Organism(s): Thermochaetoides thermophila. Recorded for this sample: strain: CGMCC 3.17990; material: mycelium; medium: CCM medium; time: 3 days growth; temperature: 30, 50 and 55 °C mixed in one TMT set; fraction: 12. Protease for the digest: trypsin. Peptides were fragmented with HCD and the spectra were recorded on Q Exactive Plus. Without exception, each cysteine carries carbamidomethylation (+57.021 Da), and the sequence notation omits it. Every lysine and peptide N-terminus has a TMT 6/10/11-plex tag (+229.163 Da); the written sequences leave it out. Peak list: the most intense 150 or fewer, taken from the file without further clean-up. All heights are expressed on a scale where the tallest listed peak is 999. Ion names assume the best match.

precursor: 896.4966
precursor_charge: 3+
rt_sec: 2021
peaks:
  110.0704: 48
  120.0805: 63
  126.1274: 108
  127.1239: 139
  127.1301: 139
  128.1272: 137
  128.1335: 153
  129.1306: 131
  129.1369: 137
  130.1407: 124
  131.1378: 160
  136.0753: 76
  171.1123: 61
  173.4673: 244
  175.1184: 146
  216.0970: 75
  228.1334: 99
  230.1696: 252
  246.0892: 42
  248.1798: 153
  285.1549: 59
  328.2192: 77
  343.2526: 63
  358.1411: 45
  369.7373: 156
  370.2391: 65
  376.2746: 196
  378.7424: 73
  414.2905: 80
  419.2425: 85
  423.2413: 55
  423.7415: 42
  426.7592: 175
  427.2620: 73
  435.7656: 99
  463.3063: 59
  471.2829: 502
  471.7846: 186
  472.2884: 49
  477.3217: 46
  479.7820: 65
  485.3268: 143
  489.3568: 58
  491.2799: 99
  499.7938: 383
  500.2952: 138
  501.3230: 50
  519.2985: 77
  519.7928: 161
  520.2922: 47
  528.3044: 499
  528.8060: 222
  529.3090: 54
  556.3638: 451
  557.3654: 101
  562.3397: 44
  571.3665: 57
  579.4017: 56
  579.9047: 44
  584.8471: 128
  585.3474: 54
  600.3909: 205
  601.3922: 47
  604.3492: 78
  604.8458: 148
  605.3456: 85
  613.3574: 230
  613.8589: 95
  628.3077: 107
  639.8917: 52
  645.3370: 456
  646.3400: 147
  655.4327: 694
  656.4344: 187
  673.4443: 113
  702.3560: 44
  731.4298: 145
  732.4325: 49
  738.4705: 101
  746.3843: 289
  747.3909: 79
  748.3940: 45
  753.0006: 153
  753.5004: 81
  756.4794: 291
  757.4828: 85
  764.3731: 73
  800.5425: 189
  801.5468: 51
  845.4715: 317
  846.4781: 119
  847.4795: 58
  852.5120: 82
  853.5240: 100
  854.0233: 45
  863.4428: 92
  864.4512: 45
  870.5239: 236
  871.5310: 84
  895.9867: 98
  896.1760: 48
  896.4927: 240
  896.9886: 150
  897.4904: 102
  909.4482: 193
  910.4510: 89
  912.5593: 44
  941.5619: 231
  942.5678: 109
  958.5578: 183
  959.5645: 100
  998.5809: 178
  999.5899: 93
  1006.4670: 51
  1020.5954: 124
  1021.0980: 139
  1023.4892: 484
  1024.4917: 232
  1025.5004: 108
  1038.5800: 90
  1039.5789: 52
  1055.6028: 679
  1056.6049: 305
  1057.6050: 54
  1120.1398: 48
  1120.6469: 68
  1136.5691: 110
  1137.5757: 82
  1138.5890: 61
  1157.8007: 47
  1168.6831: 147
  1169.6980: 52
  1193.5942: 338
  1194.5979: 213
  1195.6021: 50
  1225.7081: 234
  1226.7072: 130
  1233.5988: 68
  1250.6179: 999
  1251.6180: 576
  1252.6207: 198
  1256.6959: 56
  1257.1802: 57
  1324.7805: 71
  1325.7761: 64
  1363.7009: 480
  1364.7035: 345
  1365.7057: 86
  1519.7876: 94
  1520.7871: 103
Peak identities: 175.1184 [y1 +R], 419.2425 [y3 +ML], 645.3370 [y5 +PE], 746.3843 [y6 +T], 909.4482 [y7 +Y], 1023.4892 [y8 +N], 1136.5691 [y9 +I], 1193.5942 [y10 +G], 1250.6179 [y11 +G], 1363.7009 [y12 +L], 1519.7876 [y14 +GV], 343.2526 [b1 +L], 414.2905 [b2 +A], 485.3268 [b3 +A], 556.3638 [b4 +A], 655.4327 [b5 +V], 756.4794 [b6 +T], 870.5239 [b7 +N], 941.5619 [b8 +A], 998.5809 [b9 +G], 1055.6028 [b10 +G], 1168.6831 [b11 +L], 1225.7081 [b12 +G], 1324.7805 [b13 +V], 628.3077 [y5-17], 1006.4670 [y8-17], 1233.5988 [y11-17], 738.4705 [b6-18], 852.5120 [b7-18], 1038.5800 [b10-17], 896.4927 [p^3], 171.1123 [internal AV], 216.0970 [internal TN], 228.1334 [internal IN], 285.1549 [internal GIN], 358.1411 [internal PEM], 136.0753 [Imm-Y], 230.1696 [tag ion], 126.1274 [reporter ion], 127.1239 [reporter ion], 127.1301 [reporter ion], 128.1272 [reporter ion], 128.1335 [reporter ion], 129.1306 [reporter ion], 129.1369 [reporter ion], 130.1407 [reporter ion], 131.1378 [reporter ion], 557.3654 [b4 iso1], 646.3400 [y5 iso1], 656.4344 [b5 iso1], 747.3909 [y6 iso1], 748.3940 [y6 iso2], 757.4828 [b6 iso1], 871.5310 [b7 iso1], 910.4510 [y7 iso1], 942.5678 [b8 iso1], 999.5899 [b9 iso1], 1024.4917 [y8 iso1], 1025.5004 [y8 iso2], 1039.5789 [b10-17 iso1], 1056.6049 [b10 iso1], 1057.6050 [b10 iso2], 1137.5757 [y9 iso1], 1138.5890 [y9 iso2], 1194.5979 [y10 iso1], 1195.6021 [y10 iso2], 1226.7072 [b12 iso1], 1251.6180 [y11 iso1], 1252.6207 [y11 iso2], 1325.7761 [b13 iso1], 1364.7035 [y12 iso1], 1365.7057 [y12 iso2], 1520.7871 [y14 iso1]
Peptide: LAAAVTNAGGLGVLGGINYTPEMLR
Chance of being right: 99%
Modifications: only the fixed ones | Elemental formula: C116[13C]4H200N31[15N]O35S | Monoisotopic mass: 2686.4679 Da | Explained intensity: 61% | Backbone bonds with an ion: 22 of 24 | From protein: 2-nitropropane dioxygenase-like protein (CTHT_0038630, G0S8M6) | Residues: 34-58 | Protein's organism: Chaetomium thermophilum | Residues whose order the peaks leave open: P21-E22, M23-L24